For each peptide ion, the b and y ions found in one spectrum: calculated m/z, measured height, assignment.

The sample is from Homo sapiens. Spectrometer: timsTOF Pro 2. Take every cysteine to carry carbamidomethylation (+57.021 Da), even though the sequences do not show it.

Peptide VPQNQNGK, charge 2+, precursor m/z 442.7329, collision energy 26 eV
204.134(41) = y2,318.177(32) = y3,325.187(27) = b3,439.230(21) = b4,446.236(37) = y4
560.279(100) = y5,567.289(46) = b5,688.337(100) = y6,785.390(77) = y7

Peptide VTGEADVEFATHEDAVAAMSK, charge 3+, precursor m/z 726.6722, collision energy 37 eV
234.145(37) = y2,365.185(24) = y3,387.187(35) = b4,436.222(35) = y4,458.225(26) = b5
461.221(19) = y9²⁺,507.260(61) = y5,529.750(100) = y10²⁺,573.251(36) = b6,580.274(51) = y11²⁺
606.328(39) = y6,615.793(48) = y12²⁺,672.320(8) = b7,677.365(64) = y7,689.327(52) = y13²⁺
753.848(57) = y14²⁺,786.844(31) = b15²⁺,792.392(19) = y8,803.383(38) = y15²⁺,836.378(20) = b16²⁺
860.896(75) = y16²⁺,896.415(31) = y17²⁺,907.416(17) = b18²⁺,921.435(50) = y9,960.936(39) = y18²⁺
989.447(79) = y19²⁺,1039.970(31) = y20²⁺,1058.494(8) = y10,1159.541(28) = y11

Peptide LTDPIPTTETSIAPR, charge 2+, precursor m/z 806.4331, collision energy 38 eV
330.166(58) = b3,343.209(98) = y3,427.219(52) = b4,540.303(84) = b5,773.415(17) = y7
874.463(100) = y8,1072.563(47) = y10,1282.700(36) = y12

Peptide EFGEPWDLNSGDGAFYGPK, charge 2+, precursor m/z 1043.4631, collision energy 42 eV
277.118(42) = b2,301.187(25) = y3,334.140(53) = b3,463.182(100) = b4,464.250(23) = y4
611.319(78) = y5,682.356(29) = y6,739.377(54) = y7,746.314(56) = b6,861.341(64) = b7
911.426(14) = y9,974.425(23) = b8,998.458(43) = y10,1112.501(42) = y11,1225.585(25) = y12

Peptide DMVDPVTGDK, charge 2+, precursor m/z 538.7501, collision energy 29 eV
247.075(12) = b2,319.161(15) = y3,346.143(22) = b3,420.209(23) = y4,461.170(3) = b4
519.277(19) = y5,616.330(100) = y6,731.357(87) = y7,830.425(71) = y8